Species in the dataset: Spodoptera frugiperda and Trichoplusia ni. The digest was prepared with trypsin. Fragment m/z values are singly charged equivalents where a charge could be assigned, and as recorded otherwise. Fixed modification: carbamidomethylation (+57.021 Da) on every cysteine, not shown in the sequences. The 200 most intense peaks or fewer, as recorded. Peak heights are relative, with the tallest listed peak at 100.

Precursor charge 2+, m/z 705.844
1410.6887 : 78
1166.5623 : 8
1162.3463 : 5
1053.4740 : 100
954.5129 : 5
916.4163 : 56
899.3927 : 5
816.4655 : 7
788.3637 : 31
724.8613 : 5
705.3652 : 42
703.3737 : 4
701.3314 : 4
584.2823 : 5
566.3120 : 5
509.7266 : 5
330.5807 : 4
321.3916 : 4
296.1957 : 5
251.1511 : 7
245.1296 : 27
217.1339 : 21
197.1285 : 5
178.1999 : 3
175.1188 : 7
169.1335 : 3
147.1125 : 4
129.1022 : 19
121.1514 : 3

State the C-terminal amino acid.
That is arginine (R).

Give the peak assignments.
mz,ion
175.1188,y1
701.3314,y5
788.3637,y6
916.4163,y7
1053.4740,y8
1166.5623,y9
245.1296,b2
899.3927,y7-17
217.1339,a2
1410.6887,precursor
251.1511,LH internal

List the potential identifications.
PFLHQSSEFYR
Estimated confidence: 0.99
Alternative assignments: none found